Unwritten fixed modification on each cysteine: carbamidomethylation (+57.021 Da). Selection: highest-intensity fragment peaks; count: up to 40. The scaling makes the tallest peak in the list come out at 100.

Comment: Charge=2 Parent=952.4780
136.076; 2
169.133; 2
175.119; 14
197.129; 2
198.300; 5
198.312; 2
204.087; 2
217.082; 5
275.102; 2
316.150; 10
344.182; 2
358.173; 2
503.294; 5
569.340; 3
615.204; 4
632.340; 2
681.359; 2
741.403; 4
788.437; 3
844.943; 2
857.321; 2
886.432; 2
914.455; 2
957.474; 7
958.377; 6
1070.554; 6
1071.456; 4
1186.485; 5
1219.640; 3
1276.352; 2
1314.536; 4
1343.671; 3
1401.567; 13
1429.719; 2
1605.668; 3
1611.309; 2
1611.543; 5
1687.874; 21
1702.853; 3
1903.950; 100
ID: TDVVESWIADRETQVR
ID confidence: very likely
Calculated mass: 1902.9436 Da; Matched intensity: 66%; Backbone bonds with an ion: 6 of 15; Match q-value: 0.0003; Source protein: Spectrin alpha chain (A0A5K4F8H0); Location: 1932-1947; Neutral mass: 1902.941 Da; Residues the ladder does not order: T1-D2, V4-D10, T13-V15
Explained peaks: 175.119 = y1 | 217.082 = b2 | 316.150 = b3 | 503.294 = y4 | 632.340 = y5 | 788.437 = y6 | 886.432 = y7-NH3 | 957.474 = y8-NH3 | 1070.554 = y9-NH3 | 1343.671 = y11-NH3 | 1687.874 = y14 | 1903.950 = parent

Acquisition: Material from Schistosoma mansoni was analysed. Conditions of this sample: material: esophageal fragment; time: adult, 45 days after mouse infection. Cleaved with trypsin.